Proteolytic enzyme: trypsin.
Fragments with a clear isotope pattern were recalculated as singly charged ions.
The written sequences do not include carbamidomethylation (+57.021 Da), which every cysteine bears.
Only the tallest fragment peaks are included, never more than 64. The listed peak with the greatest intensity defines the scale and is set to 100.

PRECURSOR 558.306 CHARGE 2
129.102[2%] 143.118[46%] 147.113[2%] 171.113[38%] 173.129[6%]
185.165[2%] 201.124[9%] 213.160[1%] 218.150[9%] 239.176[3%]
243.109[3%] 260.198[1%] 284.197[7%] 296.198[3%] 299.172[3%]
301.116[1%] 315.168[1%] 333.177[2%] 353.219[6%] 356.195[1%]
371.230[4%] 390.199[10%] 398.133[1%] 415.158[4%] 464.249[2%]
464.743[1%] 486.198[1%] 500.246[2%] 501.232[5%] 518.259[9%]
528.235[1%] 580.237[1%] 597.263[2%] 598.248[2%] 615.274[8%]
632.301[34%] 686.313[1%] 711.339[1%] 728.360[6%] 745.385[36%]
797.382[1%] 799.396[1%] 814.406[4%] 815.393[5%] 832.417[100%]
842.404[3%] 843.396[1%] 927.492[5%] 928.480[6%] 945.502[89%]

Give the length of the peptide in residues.
A total of 11 residues.

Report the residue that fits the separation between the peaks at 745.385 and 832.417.
Gap 87.032: serine (S), residue mass 87.032.

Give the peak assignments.
147.113 is y1, 218.150 is y2, 333.177 is y3, 390.199 is y4, 518.259 is y5, 632.301 is y6, 745.385 is y7, 832.417 is y8, 945.502 is y9, 171.113 is b2, 284.197 is b3, 371.230 is b4, 129.102 is y1-H2O, 201.124 is y2-NH3, 315.168 is y3-H2O, 500.246 is y5-H2O, 501.232 is y5-NH3, 615.274 is y6-NH3, 728.360 is y7-NH3, 814.406 is y8-H2O, 815.393 is y8-NH3, 927.492 is y9-H2O, 928.480 is y9-NH3, 464.249 is y9-H2O(2+), 464.743 is y9-NH3(2+), 353.219 is b4-H2O, 143.118 is a2, 185.165 is internal VL-CO, 213.160 is internal VL, 243.109 is internal NQ, 301.116 is internal QGD, 356.195 is internal LNQ, 415.158 is internal NQGD

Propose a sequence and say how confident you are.
AVLSLNQGDAK
Probability correct: 99%

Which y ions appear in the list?
y1, y2, y3, y4, y5, y6, y7, y8 and y9.

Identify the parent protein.
NADH dehydrogenase [ubiquinone] 1 alpha subcomplex subunit 6 (LOC113498553, A0A7E5W297, Trichoplusia ni), residues 16 to 26.

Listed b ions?
b2, b3 and b4.

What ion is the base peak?
The signal at m/z 832.417 corresponds to y8, namely the last 8 residues (SLNQGDAK), charge 1+.